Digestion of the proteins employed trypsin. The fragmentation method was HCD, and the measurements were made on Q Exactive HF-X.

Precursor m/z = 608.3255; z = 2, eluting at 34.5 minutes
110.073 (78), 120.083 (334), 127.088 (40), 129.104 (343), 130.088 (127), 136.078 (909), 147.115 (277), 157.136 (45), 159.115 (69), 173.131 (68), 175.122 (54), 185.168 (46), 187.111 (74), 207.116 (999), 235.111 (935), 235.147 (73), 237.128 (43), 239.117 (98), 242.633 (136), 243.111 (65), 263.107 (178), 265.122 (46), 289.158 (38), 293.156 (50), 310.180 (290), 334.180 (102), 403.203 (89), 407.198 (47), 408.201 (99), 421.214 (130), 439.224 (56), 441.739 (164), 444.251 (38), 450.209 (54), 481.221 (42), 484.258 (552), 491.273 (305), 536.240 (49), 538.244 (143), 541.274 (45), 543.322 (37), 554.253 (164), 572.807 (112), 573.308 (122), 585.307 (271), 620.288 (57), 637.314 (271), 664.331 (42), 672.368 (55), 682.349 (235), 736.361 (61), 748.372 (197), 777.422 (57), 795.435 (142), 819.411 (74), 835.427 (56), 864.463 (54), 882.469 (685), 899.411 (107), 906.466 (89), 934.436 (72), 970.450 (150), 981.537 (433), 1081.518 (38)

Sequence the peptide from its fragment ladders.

With m/z 608.3255 and charge 2+, the precursor has a neutral mass of 1214.636 Da.

For the y series, read from the C-terminus and start from water plus a proton (19.018):
y1 147.115: +128.097 = K
y2 310.180: +163.065 = Y
y3 439.224: +129.044 = E
y4 554.253: +115.029 = D
y5 682.349: +128.096 = K
y6 795.435: +113.086 = L/I
y7 882.469: +87.034 = S
y8 981.537: +99.068 = V
MH+ minus the last y ion: 234.11 = a gap (could be A + Y, or F + S, or H + P, in either order)

b series, read from the N-terminus, starting from a proton (1.007):
b2 235.111: +234.104 = a gap (could be A + Y, or F + S, or H + P, in either order)
b3 334.180: +99.069 = V
b4 421.214: +87.034 = S
b 777.422: +356.208 = a gap, not read here
b 906.466: +129.044 = E
From the last b ion to the whole peptide (MH+, less water): 291.17 = a gap (could be K + Y, in either order)

Sequence with mass gaps: {234.104}VSLKDEYK. L stands for leucine or isoleucine, which have the same mass.

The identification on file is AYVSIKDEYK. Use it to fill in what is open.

AY weighs 234.100, for the gap of 234.104.
Calculated mass 1214.618 Da; observed 1214.636 Da.

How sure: 99%
Annotation: [(147.115, "y(1)"), (310.180, "y(2)"), (439.224, "y(3)"), (554.253, "y(4)"), (682.349, "y(5)"), (795.435, "y(6)"), (882.469, "y(7)"), (441.739, "y(7) 2+"), (981.537, "y(8)"), (491.273, "y(8) 2+"), (572.807, "y(9) 2+"), (235.111, "b(2)"), (334.180, "b(3)"), (421.214, "b(4)"), (777.422, "b(7)"), (906.466, "b(8)"), (129.104, "y(1)-H2O"), (130.088, "y(1)-NH3"), (293.156, "y(2)-NH3"), (536.240, "y(4)-H2O"), (864.463, "y(7)-H2O"), (403.203, "b(4)-H2O"), (207.116, "a(2)"), (159.115, "int VS-CO"), (187.111, "int VS"), (444.251, "int SIKD"), (136.078, "imm(Y)"), (573.308, "y(9) 2+ 13C")]